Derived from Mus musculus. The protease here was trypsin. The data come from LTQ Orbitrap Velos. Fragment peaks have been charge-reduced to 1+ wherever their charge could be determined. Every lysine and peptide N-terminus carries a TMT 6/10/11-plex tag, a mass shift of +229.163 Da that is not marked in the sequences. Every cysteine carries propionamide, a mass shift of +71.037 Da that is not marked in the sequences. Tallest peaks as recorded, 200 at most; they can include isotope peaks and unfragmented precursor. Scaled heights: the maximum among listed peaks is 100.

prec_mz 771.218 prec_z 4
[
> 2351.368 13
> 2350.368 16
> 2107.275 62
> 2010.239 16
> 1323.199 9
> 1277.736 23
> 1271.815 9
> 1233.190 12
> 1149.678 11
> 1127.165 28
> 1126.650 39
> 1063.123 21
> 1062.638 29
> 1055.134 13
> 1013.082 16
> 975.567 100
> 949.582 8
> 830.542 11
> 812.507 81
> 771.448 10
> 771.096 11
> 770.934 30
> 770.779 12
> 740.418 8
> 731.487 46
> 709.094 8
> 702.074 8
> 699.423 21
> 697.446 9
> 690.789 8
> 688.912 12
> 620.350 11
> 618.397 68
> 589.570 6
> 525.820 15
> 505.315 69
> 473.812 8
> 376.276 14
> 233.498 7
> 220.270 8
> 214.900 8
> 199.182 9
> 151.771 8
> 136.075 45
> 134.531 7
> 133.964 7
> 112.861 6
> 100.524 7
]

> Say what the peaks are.
376.276: y1+ +K | 505.315: y2+ +E | 618.397: y3+ +I | 731.487: y4+ +L | 830.542: y5+ +V | 2010.239: y13+ | 2107.275: y14+ +P | 699.423: b4+ | 812.507: b5+ +L | 975.567: b6+ +Y | 1013.082: b13++ | 1062.638: b14++ +V | 1126.650: b15++ +Q | 136.075: Imm-Y

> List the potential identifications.
LNEILYPPLKQEQVQVLIEK 99%

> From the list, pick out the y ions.
y1, y2, y3, y4, y5, y13 and y14.

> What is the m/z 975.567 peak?
The peak at m/z 975.567 is the ion b6+, which here means the first 6 residues (LNEILY), charge 1+.